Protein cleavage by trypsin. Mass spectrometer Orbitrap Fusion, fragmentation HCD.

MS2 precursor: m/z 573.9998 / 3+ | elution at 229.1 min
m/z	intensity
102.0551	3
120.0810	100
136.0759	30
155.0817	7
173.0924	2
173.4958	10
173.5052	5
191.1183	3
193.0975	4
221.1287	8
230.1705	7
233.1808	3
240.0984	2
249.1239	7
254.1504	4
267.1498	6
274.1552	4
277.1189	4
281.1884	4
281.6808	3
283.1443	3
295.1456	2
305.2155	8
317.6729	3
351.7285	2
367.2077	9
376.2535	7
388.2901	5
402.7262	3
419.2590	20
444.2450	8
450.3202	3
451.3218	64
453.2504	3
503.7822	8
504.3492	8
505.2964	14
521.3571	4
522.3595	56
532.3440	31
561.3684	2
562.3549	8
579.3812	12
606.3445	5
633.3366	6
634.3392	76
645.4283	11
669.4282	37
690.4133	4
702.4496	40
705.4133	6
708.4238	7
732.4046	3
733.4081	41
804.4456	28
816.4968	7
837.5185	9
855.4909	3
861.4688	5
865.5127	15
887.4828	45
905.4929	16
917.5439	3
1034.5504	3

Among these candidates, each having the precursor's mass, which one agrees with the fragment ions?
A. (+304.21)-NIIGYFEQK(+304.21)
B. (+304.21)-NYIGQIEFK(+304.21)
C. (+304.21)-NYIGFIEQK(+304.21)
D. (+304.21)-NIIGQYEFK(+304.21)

A, sequence (+304.21)-NIIGYFEQK(+304.21). In terms of matched b and y ions, the counts are 9 for A, 2 for B, 4 for C and 5 for D.

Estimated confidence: very likely, 90%
Peak identities: y1 = 451.3218, y2 = 579.3812, y3 = 708.4238, y4 = 855.4909, b1 = 419.2590, b2 = 532.3440, b3 = 645.4283, b4 = 702.4496, b5 = 865.5127, y2-18 = 561.3684, y2-17 = 562.3549, y2-17^2 = 281.6808, y3-18 = 690.4133, a2 = 504.3492, a5 = 837.5185, int FE-28 = 249.1239, int FE = 277.1189, imm E = 102.0551, imm F = 120.0810, imm Y = 136.0759, intact tag = 305.2155
Another precursor seems to contribute: (+304.21)-AEEVATFFAK(+304.21)/3 at m/z 574.33, with b2 = 505.2964, y2 = 522.3595, b3 = 634.3392, y3 = 669.4282, b4 = 733.4081, b5 = 804.4456, y4 = 816.4968, b6 = 905.4929, y5 = 917.5439